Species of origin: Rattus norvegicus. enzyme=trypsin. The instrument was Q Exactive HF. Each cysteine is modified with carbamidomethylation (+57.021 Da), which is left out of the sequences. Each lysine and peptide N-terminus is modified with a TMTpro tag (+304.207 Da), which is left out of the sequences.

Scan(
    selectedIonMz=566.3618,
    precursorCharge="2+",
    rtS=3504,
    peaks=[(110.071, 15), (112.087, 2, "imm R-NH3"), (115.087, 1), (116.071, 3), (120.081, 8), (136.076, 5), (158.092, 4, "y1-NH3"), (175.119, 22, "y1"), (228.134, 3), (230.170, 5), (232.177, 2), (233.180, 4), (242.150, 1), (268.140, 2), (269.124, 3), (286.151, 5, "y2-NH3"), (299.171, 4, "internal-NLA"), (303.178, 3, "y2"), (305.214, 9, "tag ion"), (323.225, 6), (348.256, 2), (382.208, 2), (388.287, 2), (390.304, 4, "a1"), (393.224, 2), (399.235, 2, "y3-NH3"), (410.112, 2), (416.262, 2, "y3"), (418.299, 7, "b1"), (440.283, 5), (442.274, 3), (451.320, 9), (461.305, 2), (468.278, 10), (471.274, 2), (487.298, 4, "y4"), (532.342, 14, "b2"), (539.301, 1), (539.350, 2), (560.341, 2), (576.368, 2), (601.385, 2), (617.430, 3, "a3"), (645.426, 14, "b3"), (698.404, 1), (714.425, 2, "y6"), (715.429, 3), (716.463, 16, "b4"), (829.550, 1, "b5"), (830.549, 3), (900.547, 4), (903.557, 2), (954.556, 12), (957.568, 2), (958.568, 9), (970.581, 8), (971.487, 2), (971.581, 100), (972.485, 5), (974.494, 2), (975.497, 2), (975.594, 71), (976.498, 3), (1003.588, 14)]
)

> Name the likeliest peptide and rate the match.
#1 LNLALQR (99%)

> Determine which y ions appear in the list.
y1, y2, y3, y4 and y6.

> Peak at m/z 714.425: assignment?
m/z 714.425 = y6; the last 6 residues (NLALQR), charge 1+.

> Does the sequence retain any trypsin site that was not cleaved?
No site was missed.

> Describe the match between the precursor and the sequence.
Using the theoretical m/z of 566.3621, one obtains an error of -0.5 ppm.